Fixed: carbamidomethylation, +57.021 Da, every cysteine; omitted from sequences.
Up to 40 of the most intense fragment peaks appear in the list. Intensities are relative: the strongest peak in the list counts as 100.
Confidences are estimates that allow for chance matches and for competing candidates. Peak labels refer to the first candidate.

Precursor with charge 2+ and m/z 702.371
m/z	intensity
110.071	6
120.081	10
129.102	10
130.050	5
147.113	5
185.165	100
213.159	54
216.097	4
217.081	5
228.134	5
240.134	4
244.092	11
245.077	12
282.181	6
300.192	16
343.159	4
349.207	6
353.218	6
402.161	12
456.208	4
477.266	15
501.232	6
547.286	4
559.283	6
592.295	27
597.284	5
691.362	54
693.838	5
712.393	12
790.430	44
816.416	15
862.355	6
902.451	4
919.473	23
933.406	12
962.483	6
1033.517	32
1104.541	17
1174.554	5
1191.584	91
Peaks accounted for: y1 +K (147.113) | y3 +TT (349.207) | y4 +Q (477.266) | y5 +D (592.295) | y6 +V (691.362) | y7 +V (790.430) | y8 +E (919.473) | y9 +N (1033.517) | y11 +SA (1191.584) | b2 +LV (213.159) | b3 +S (300.192) | y1-H2O (129.102) | y8-NH3 (902.451) | y11-NH3 (1174.554) | b3-H2O (282.181) | b4-H2O (353.218) | b6-NH3 (597.284) | a2 (185.165) | NE-CO internal (216.097) | NE internal (244.092) | NEV internal (343.159) | SANE internal (402.161)
Rank 1: LVSANEVVDQTTK (prob. 0.99)
PTMs: none; Chemical formula: C59H102N16O23; Theoretical neutral mass: 1402.7304 Da; Protein match: t-SNARE coiled-coil homology domain-containing protein (NEZAVI_LOCUS8816, A0A9P0HCB4)

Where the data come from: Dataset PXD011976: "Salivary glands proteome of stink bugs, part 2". Species of origin: Nezara viridula. Experimental condition: material: salivary glands; sex and stage: mature female; extract: soluble protein extract, trypsin digest. The digestion used trypsin. Recorded on Q Exactive Plus.